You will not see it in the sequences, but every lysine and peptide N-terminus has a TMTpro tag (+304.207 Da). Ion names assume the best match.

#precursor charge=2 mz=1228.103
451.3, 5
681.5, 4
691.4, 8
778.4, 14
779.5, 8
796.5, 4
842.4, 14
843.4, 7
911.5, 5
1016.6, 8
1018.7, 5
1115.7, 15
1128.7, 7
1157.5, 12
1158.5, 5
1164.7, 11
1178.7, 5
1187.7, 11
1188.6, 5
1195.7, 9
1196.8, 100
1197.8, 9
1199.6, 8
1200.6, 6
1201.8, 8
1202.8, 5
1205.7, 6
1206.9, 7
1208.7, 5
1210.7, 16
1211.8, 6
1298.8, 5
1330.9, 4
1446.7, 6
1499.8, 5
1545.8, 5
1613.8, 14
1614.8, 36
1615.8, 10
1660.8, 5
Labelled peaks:
451.3	y1 +K
681.5	y3 +ET
796.5	y4 +D
1157.5	y7 +FVD
1613.8	y11
842.4	b4
1199.6	b7 +PME
1298.8	b8 +V
778.4	y4-H2O
1499.8	y10-NH3
843.4	b4 iso1
1158.5	y7 iso1
1200.6	b7 iso1
Candidate peptides:
1. FM(+15.99)QDPMEVFVDDETK (prob. 99%)
PTMs: oxidation on M2
Calculated mass: 2454.1944 Da
Bonds covered: 6 of 14
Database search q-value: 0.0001
Protein's organism: Homo sapiens
Precursor neutral mass: 2454.191 Da
Residues whose order the peaks leave open: F1-D4, P5-E7, F9-D11, E13-T14

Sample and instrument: The sample under study is from Homo sapiens. Sample details: strain: HEK293T; material: cultured cells; extract: AHA-labelled newly synthesized proteins, streptavidin enrichment. The protein sample was treated with trypsin for digestion. Instrument used: Orbitrap Fusion Lumos. Fragmentation used: CID. The fragment scans are low resolution (about ±0.5 m/z).